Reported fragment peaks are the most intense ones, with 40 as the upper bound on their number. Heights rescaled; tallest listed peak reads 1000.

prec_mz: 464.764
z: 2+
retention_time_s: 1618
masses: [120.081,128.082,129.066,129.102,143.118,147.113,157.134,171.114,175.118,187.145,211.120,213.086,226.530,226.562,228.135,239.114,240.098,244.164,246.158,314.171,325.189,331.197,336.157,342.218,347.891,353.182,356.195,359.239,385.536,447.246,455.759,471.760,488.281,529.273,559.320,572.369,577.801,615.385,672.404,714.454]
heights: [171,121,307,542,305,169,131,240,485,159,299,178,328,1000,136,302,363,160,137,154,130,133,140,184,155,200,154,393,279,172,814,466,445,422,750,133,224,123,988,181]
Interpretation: QQLAELAR (99%)
PTMs: none
Molecular formula: C39H69N13O13
Explained intensity: 43%
Bond coverage: 6 of 7
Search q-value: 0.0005
Precursor neutral mass: 927.513 Da
Assigned peaks: y6 (672.404), precursor-H2O++ (455.759), y5 (559.320), y1 (175.118), y4 (488.281), y3 (359.239), b2-NH3 (240.098), b2-H2O (239.114), b3-NH3 (353.182), a3 (342.218), LAE internal (314.171), y2 (246.158)

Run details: Organism: Fomitopsis pinicola. Protein cleavage by trypsin. Mass spectrometer: Orbitrap Exploris 480.